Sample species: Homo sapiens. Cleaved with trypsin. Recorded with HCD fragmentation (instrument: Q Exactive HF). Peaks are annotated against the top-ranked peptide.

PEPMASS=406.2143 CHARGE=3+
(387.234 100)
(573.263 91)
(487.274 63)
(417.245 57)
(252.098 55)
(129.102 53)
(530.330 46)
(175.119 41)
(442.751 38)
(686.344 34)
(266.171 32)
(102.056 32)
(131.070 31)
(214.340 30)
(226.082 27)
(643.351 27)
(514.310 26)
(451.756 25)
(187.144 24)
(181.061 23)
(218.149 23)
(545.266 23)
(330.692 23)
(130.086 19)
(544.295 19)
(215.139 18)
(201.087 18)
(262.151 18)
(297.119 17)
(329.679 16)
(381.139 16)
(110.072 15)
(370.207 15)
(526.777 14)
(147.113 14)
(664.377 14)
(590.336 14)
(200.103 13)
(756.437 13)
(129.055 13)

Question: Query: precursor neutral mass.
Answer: First m/z − 1.00728, then × 3: 1215.621 Da.

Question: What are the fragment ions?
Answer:
a1 102.056
y1 175.119
internal AE 201.087
b2-H2O 226.082
y4(2+) 266.171
b3-H2O 297.119
y5(2+) 330.692
y6(2+) 387.234
y7-H2O(2+) 442.751
y7(2+) 451.756
y8(2+) 487.274
y4-NH3 514.310
y9(2+) 544.295
y5-NH3 643.351
y6-NH3 756.437

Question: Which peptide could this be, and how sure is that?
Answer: ENAELESRIR
ID confidence: firm
Probable co-eluting peptide: ASREEILAQAK, 3+, precursor 405.90. Ions: y1 147.113, y2 218.149, y4 417.245, y5 530.330, b5 573.263, b6 686.344